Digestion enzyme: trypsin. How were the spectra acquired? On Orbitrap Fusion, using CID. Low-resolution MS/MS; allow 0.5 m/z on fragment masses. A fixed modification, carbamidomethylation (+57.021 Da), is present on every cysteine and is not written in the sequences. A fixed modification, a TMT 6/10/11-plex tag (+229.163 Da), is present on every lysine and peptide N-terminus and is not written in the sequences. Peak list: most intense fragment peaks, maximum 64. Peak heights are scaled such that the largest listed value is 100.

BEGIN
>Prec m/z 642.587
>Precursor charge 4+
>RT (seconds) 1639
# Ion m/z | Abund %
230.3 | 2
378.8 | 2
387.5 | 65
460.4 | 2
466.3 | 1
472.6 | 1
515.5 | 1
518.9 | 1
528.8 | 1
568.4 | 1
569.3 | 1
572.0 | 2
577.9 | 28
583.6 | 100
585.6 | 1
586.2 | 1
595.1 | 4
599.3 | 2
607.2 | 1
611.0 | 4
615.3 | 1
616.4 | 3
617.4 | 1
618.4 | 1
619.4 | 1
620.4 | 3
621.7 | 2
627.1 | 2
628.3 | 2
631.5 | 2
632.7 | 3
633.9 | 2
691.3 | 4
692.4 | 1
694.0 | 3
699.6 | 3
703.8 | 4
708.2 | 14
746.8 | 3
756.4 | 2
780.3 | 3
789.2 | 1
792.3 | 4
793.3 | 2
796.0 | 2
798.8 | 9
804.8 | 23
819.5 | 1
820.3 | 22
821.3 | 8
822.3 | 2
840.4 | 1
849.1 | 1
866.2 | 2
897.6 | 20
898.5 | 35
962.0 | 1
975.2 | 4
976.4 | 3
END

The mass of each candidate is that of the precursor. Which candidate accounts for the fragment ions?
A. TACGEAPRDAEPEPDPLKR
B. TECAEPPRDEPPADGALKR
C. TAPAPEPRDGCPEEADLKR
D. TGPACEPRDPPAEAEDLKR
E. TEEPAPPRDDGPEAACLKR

TECAEPPRDEPPADGALKR, candidate B.

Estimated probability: 99%
Fragment assignments:
583.6 y14+++
387.5 y5++
804.8 b12++
820.3 b5
897.6 b14++
708.2 b10++
798.8 b18+++
821.3 b5 isotope
691.3 b4
620.4 b3
796.0 b12-H2O++
692.4 b4 isotope